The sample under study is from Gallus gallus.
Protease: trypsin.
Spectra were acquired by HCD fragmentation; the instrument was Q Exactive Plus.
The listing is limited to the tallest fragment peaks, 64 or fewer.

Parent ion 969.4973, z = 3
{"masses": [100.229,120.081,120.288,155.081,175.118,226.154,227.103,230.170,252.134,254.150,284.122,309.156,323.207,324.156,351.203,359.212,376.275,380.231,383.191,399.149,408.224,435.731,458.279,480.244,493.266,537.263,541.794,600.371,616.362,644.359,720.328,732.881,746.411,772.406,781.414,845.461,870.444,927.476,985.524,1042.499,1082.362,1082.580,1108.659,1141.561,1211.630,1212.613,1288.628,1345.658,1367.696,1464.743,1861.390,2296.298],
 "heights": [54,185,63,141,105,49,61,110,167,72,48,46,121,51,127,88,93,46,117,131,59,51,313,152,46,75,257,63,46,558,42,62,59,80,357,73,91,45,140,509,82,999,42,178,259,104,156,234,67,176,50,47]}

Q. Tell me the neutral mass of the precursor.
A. That works out to 2905.470 Da: (m/z − 1.00728) × 3.

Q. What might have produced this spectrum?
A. [TMT6plex]-EVWPEGDVFGPPGVEPPEETQLLR
P(correct): 99%
Also possible: none close

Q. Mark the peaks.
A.
1082.580,y9
644.359,b3
1042.499,b7
781.414,y14++
458.279,b2
1211.630,y10
541.794,y9++
1345.658,b10
120.081,imm F
1141.561,b8
1464.743,y13
252.134,internal GPP
1288.628,b9
480.244,internal PPGVE
155.081,internal GP
985.524,y8
399.149,internal PEGD
351.203,internal PPGV
383.191,internal PGVE
230.170,cleaved tag
175.118,y1
870.444,b5
359.212,b1
772.406,y14-H2O++
254.150,internal PGV
1367.696,y12
732.881,y13++
227.103,internal PE
324.156,internal EPP
435.731,y7-H2O++
284.122,internal PEG
616.362,a3
493.266,y8++
309.156,internal GPPG
927.476,b6

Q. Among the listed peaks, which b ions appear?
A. b1, b2, b3, b5, b6, b7, b8, b9 and b10.